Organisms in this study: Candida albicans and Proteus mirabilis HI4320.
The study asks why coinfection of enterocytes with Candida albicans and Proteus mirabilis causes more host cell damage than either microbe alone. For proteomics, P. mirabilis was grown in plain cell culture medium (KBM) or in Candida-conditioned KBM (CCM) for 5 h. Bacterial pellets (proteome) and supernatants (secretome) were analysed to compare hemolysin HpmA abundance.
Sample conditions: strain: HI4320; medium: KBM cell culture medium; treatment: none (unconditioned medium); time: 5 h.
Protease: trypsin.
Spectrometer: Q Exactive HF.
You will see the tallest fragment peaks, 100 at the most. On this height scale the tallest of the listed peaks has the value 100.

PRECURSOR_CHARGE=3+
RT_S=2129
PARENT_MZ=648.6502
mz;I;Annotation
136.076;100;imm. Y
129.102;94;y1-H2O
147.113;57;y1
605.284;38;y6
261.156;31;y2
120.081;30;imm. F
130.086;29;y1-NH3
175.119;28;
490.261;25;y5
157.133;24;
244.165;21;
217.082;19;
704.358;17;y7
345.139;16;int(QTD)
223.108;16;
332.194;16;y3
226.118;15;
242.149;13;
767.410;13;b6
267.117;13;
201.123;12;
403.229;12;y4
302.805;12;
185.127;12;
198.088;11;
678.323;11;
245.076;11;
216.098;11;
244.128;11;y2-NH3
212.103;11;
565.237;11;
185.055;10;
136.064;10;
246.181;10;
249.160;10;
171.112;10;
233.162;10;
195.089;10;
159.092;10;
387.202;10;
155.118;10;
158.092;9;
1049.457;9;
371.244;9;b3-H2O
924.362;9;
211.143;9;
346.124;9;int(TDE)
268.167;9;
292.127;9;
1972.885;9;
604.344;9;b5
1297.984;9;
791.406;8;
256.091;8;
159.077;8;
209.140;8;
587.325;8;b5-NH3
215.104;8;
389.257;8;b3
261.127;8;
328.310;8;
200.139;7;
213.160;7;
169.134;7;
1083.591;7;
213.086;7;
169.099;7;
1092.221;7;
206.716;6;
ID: KFIQSYQTDEVDSAANK, probability 0.99
Monoisotopic mass: 1942.9272 Da
Error: +0.8 ppm
Bonds covered: 10 of 16
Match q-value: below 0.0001
Measured neutral mass: 1942.929 Da
Order not fixed by the main ion series: K1-I3, Q4-S5, Q7-E10